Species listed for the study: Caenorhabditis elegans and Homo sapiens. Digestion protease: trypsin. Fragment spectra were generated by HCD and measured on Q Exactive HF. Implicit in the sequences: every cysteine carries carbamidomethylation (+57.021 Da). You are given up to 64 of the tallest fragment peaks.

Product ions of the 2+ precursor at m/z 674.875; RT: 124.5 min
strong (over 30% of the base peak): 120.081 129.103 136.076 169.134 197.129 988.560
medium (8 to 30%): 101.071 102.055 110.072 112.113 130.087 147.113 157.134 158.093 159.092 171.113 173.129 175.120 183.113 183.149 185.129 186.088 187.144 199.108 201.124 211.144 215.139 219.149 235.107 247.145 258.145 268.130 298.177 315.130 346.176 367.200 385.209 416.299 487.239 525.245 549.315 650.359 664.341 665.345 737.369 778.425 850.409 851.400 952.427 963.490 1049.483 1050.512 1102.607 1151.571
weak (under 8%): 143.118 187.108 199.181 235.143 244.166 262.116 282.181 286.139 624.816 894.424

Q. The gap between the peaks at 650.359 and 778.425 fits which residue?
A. Delta = 128.066; match: glutamine (Q) (residue mass 128.059).

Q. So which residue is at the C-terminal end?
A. R = arginine.

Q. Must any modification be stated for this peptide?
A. None to report.

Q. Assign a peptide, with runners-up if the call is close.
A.
1. VFNPIQTQVFR 0.99

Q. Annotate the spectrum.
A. 175.120 (y1) | 549.315 (y4) | 650.359 (y5) | 778.425 (y6) | 988.560 (y8) | 1102.607 (y9) | 247.145 (b2) | 158.093 (y1-NH3) | 219.149 (a2) | 101.071 (Imm-Q) | 120.081 (Imm-F)